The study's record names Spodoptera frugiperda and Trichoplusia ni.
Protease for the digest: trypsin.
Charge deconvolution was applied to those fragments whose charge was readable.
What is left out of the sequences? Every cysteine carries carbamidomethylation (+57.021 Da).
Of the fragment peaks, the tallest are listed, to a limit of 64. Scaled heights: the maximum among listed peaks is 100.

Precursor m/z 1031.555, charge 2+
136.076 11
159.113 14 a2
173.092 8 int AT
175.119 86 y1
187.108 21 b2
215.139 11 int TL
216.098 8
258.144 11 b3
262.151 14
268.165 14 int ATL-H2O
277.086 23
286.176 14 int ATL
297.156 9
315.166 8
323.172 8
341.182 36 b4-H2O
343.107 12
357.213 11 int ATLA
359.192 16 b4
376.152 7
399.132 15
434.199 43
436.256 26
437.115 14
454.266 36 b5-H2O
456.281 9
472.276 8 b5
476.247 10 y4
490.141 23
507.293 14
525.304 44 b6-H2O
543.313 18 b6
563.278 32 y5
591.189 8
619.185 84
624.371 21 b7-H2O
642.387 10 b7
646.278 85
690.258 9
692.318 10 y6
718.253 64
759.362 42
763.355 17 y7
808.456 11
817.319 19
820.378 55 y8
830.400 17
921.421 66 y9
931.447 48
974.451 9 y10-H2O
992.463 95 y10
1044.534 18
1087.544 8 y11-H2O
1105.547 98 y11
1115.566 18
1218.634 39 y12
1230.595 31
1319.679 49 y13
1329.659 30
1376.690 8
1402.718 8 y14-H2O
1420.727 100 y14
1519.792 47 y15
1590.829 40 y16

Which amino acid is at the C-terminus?
Arginine (R)

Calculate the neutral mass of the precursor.
Evaluating 2 × (m/z − 1.00728) gives 2061.095 Da.

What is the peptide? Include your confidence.
SVATLAVTTLLATGAESSVDR
Confidence: 0.99